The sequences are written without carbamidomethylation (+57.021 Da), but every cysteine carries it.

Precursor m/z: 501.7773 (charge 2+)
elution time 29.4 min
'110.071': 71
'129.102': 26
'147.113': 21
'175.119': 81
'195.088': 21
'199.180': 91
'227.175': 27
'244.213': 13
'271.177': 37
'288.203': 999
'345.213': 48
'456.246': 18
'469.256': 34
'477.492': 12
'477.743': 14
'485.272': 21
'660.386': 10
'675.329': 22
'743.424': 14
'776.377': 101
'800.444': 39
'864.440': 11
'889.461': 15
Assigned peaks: y1 at 147.11, y3 at 345.21, y6 at 675.33, y7 at 776.38, y8 at 889.46, b2 at 227.18, y1-H2O at 129.10, y4-NH3 at 456.25, a2 at 199.18
Sequence: LLTSDQPTK 99%
Elemental formula: C43H75N11O16
Precursor error: +0.7 ppm
Intensity explained: 21%
Source protein: Uncharacterized protein (EHI_135800, C4M969)
Organism: Entamoeba histolytica
Measured neutral mass: 1001.540 Da
Order taken from the database: S4-Q6, P7-T8

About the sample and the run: Source species: Entamoeba histolytica HM-1:IMSS. Conditions of this sample: strain: HM-1:IMSS; material: trophozoites; genotype: empty vector (pEhEx-HA mock); treatment: DSP crosslinking; medium: BIS medium; extract: anti-HA co-immunoprecipitation eluate. The proteins had been digested by trypsin. Analysis was carried out on Orbitrap Fusion Lumos.